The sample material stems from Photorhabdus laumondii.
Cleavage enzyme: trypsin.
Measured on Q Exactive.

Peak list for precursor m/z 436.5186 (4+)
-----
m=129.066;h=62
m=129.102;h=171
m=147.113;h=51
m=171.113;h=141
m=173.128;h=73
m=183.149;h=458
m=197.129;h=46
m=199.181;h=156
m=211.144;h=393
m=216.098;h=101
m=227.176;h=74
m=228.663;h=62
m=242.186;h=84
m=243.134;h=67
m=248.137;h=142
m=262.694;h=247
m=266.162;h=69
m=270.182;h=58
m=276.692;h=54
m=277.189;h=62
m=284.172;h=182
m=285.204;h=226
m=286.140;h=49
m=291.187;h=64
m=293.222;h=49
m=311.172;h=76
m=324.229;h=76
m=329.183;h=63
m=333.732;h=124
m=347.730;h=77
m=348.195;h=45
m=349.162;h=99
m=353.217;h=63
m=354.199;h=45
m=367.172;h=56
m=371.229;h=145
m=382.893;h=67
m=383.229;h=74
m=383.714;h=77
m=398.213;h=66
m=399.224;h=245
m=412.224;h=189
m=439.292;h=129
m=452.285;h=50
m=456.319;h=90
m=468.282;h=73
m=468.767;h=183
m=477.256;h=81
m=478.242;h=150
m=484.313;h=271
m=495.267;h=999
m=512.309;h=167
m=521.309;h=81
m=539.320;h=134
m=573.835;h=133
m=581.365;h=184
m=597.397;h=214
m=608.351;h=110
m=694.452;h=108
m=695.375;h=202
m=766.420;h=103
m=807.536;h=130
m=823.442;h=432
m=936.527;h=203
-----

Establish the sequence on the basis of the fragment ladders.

At charge 4+, a precursor m/z of 436.5186 gives a neutral mass of 1742.045 Da.

In the y series, reading runs from the C-terminus and begins at water plus a proton (19.018):
y1 147.113: +128.095 = K
y2 284.172: +137.059 = H
y3 398.213: +114.041 = N
y4 495.267: +97.054 = P
y5 608.351: +113.084 = L/I
y7 766.420: +158.069 = a gap that may be A + S, or G + T (this step gives no order)
y8 823.442: +57.022 = G
y9 936.527: +113.085 = L/I
Delta mass, final y ion to intact peptide (MH+): 806.53 = an unresolved gap

b series read N-terminus first; origin at a proton (1.007):
b2 242.186: +241.179 = a gap that may be K + L/I (this step gives no order)
b3 371.229: +129.043 = E
b4 484.313: +113.084 = L/I
b5 597.397: +113.084 = L/I
b6 694.452: +97.055 = P
b7 807.536: +113.084 = L/I

Partial sequence: [gap 241.179]ELLPLLG[gap 158.069]LPNHK. L = Leu or Ile.

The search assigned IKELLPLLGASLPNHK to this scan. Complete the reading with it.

- IK: calculated 241.179, observed 241.179
- AS: calculated 158.069, observed 158.069
The whole peptide comes to 1742.045 Da, against 1742.045 measured.

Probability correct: 0.99
Annotated peaks:
int. GA	129.066
y1-H2O	129.102
y1	147.113
int. LG	171.113
int. LP-CO	183.149
int. LL-CO	199.181
int. LP	211.144
int. GAS	216.098
int. LL	227.176
b2	242.186
int. EL	243.134
y4 2+	248.137
y2-H2O	266.162
y2	284.172
int. LLP	324.229
int. LGAS	329.183
b6 2+	347.730
y6 2+	348.195
int. PNH	349.162
b3-H2O	353.217
b3-NH3	354.199
b3	371.229
y11 3+	382.893
y11 3+ iso1	383.229
y7 2+	383.714
y3	398.213
y8 2+	412.224
int. PLLGA	452.285
a4	456.319
y9 2+	468.767
y4-H2O	477.256
y4-NH3	478.242
b4	484.313
y4	495.267
int. PLLGAS	539.320
y11 2+	573.835
b5	597.397
y5	608.351
b6	694.452
y7	766.420
b7	807.536
y8	823.442
y9	936.527